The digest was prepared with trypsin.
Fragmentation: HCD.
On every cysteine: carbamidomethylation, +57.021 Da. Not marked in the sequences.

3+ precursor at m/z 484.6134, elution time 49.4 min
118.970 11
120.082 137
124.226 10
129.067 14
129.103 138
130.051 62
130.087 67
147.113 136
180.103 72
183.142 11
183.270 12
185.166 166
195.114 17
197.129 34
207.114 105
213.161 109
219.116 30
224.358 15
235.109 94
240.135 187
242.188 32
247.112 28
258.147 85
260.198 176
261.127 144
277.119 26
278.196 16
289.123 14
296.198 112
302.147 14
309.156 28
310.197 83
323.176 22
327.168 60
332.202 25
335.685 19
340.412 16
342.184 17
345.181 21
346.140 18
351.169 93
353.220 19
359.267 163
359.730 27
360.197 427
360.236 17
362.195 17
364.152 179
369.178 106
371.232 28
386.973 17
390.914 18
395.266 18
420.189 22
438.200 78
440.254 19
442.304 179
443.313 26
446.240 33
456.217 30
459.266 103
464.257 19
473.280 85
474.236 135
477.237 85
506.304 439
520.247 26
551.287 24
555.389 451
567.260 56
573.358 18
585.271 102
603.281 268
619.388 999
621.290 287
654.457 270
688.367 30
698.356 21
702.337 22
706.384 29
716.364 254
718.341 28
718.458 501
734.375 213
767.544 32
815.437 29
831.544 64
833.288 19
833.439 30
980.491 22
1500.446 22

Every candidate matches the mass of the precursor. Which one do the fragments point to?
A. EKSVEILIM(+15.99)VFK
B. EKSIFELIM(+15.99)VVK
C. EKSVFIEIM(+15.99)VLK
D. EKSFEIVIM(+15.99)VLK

D, peptide EKSFEIVIM(+15.99)VLK.

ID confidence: 99%
Explained peaks:
120.08,imm F
129.10,y1-H2O
130.09,y1-NH3
147.11,y1
185.17,int. IV-CO
207.11,int. SF-CO
213.16,int. IV
219.12,int. M(+15.99)V-CO
235.11,int. SF
240.14,b2-H2O
242.19,y2-H2O
247.11,int. M(+15.99)V
258.15,b2
260.20,y2
261.13,int. IM(+15.99)
277.12,int. FE
278.20,y5-CH4SO++
302.15,b5-H2O++
310.20,y5++
327.17,b3-H2O
345.18,b3
346.14,int. SFE-H2O
359.27,y3
359.73,y6++
360.20,int. VIM(+15.99)
364.15,int. SFE
442.30,y4-CH4SO
459.27,int. VIM(+15.99)V
473.28,int. IVIM(+15.99)
474.24,b4-H2O
477.24,int. SFEI
506.30,y4
555.39,y5-CH4SO
603.28,b5-H2O
619.39,y5
621.29,b5
654.46,y6-CH4SO
706.38,a6
716.36,b6-H2O
718.46,y6
734.38,b6
767.54,y7-CH4SO
815.44,b7-H2O
831.54,y7
833.44,b7